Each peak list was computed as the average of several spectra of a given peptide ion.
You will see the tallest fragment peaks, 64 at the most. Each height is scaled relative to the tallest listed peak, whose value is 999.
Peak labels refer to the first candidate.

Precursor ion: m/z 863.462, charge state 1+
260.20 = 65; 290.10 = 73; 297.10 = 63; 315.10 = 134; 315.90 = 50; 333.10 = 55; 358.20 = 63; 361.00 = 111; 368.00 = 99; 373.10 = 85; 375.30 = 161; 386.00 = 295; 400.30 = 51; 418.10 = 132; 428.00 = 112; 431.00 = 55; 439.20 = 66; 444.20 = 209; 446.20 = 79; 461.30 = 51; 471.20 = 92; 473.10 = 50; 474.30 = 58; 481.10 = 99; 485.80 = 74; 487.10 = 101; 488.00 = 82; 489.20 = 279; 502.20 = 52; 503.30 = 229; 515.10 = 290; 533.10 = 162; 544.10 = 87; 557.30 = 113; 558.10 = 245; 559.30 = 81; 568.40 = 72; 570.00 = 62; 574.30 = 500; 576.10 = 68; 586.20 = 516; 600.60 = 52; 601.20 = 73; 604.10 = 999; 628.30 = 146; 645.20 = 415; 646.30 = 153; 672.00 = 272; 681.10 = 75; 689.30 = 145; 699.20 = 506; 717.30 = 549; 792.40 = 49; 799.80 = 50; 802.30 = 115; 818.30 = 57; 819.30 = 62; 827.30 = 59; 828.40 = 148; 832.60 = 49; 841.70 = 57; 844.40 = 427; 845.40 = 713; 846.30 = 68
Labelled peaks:
ion	m/z
b4	361.00
y3	375.30
b5	418.10
b6-H2O	471.20
b6	489.20
y5	503.30
y6	574.30
b7-H2O	586.20
b7	604.10
y7	645.20
y7 isotope	646.30
a8	689.30
b8-H2O	699.20
b8	717.30
prec-H2O	845.40
Top hit: AFAAGADIK (prob. 0.99)
Molecular formula: C39H62N10O12 | Monoisotopic mass: 862.4549 Da | Source protein: Enoyl-CoA hydratase, mitochondrial (Echs1, P14604) | Location: 93-101 | Taxon: Rattus norvegicus | Stretches of unproven order: A1-F2

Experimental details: This sample is of Rattus norvegicus origin. Fragmentation = CID. Fragment tolerance: 0.5 m/z.